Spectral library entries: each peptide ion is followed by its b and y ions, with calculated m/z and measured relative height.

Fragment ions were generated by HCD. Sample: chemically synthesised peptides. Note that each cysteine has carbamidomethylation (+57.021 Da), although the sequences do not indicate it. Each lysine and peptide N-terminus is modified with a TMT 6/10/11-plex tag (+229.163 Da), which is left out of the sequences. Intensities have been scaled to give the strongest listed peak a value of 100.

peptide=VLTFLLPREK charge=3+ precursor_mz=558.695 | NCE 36
329.239;34 (b1)
376.276;18 (y1)
379.740;25 (y4²⁺)
436.282;6 (y5²⁺)
442.323;18 (b2)
492.824;6 (y6²⁺)
505.318;26 (y2)
543.370;32 (b3)
566.358;8 (y7²⁺)
585.384;8 (b8²⁺)
616.882;23 (y8²⁺)
649.905;5 (b9²⁺)
661.419;1 (y3)
673.424;79 (y9²⁺)
690.439;79 (b4)
758.472;100 (y4)
803.523;79 (b5)
871.556;8 (y5)
916.607;22 (b6)
984.640;7 (y6)
1131.709;7 (y7)
1232.756;8 (y8)
1345.840;5 (y9)

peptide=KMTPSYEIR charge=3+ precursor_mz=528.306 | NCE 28
175.119;14 (y1)
288.203;61 (y2)
294.218;5 (b1²⁺)
359.738;6 (b2²⁺)
382.701;1 (y6²⁺)
410.262;24 (b3²⁺)
502.304;8 (b5²⁺)
583.836;10 (b6²⁺)
648.357;100 (b7²⁺)
704.899;9 (b8²⁺)
764.394;11 (y6)
865.441;1 (y7)
996.482;1 (y8)

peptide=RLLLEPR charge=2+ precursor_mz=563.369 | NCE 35
175.119;13 (y1)
272.172;100 (y2)
386.271;5 (b1)
427.787;5 (b5²⁺)
476.313;2 (b6²⁺)
612.439;2 (b3)
627.382;1 (y5)
725.523;5 (b4)
740.466;4 (y6)
854.566;34 (b5)
951.619;2 (b6)

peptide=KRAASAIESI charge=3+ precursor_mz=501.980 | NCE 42
132.102;38 (y1)
219.134;33 (y2)
372.268;4 (b2²⁺)
407.787;2 (b3²⁺)
443.305;3 (b4²⁺)
486.821;41 (b5²⁺)
522.340;100 (b6²⁺)
578.882;31 (b7²⁺)
643.403;28 (b8²⁺)
686.919;2 (b9²⁺)
972.635;3 (b5)
1043.673;3 (b6)

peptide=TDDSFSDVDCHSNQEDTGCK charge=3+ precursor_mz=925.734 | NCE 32
331.218;5 (b1)
376.276;32 (y1)
446.245;32 (b2)
536.306;19 (y2)
561.272;70 (b3)
593.328;43 (y3)
648.304;14 (b4)
694.376;86 (y4)
702.822;57 (y10²⁺)
754.812;54 (b11²⁺)
782.838;100 (y11²⁺)
795.372;22 (b5)
798.328;62 (b12²⁺)
809.402;78 (y5)
840.351;16 (y12²⁺)
855.349;38 (b13²⁺)
882.404;19 (b6)
889.885;30 (y13²⁺)
938.445;65 (y6)
983.900;30 (b15²⁺)
997.431;73 (b7)
1041.413;41 (b16²⁺)
1066.504;32 (y7)
1096.500;27 (b8)
1107.965;11 (y17²⁺)
1165.479;11 (y18²⁺)
1180.547;57 (y8)
1211.526;89 (b9)
1267.579;59 (y9)
1371.557;43 (b10)

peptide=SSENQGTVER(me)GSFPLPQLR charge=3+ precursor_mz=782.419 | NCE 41
175.119;100 (y1)
257.161;3 (y4²⁺)
288.203;15 (y2)
317.202;25 (b1)
404.234;18 (b2)
416.262;5 (y3)
513.314;61 (y4)
533.277;38 (b3)
592.849;20 (y10²⁺)
626.398;7 (y5)
647.320;34 (b4)
657.370;2 (y11²⁺)
666.341;4 (b10²⁺)
723.451;63 (y6)
738.368;20 (b12²⁺)
757.428;2 (y13²⁺)
775.378;19 (b5)
785.939;4 (y14²⁺)
811.902;49 (b13²⁺)
832.400;18 (b6)
860.429;17 (b14²⁺)
870.520;18 (y7)
906.989;8 (y16²⁺)
916.971;26 (b15²⁺)
933.448;25 (b7)
957.552;14 (y8)
965.497;2 (b16²⁺)
971.511;3 (y17²⁺)
1014.573;53 (y9)
1015.027;5 (y18²⁺)
1029.526;5 (b17²⁺)
1032.516;8 (b8)
1086.068;9 (b18²⁺)
1161.558;10 (b9)

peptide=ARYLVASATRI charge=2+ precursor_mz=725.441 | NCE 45
288.203;21 (y2)
301.207;40 (b1)
416.766;28 (b5²⁺)
452.284;21 (b6²⁺)
457.308;32 (b2)
495.800;66 (b7²⁺)
531.319;35 (b8²⁺)
575.341;26 (y10²⁺)
581.843;13 (b9²⁺)
618.357;18 (y6)
620.372;16 (b3)
659.893;29 (b10²⁺)
717.425;100 (y7)
733.456;18 (b4)
830.509;15 (y8)
832.524;16 (b5)
903.561;15 (b6)
990.593;18 (b7)
1061.630;12 (b8)
1162.678;26 (b9)

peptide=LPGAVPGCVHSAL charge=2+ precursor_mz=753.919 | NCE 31
132.102;1 (y1)
343.254;93 (b1)
427.230;31 (y4)
440.307;2 (b2)
497.328;2 (b3)
526.298;3 (y5)
568.366;23 (b4)
609.337;53 (b10²⁺)
652.853;48 (b11²⁺)
667.434;100 (b5)
686.329;2 (y6)
688.371;16 (b12²⁺)
743.350;1 (y7)
821.508;4 (b7)
840.403;28 (y8)
939.472;2 (y9)
981.539;20 (b8)
1080.607;33 (b9)
1164.583;17 (y12)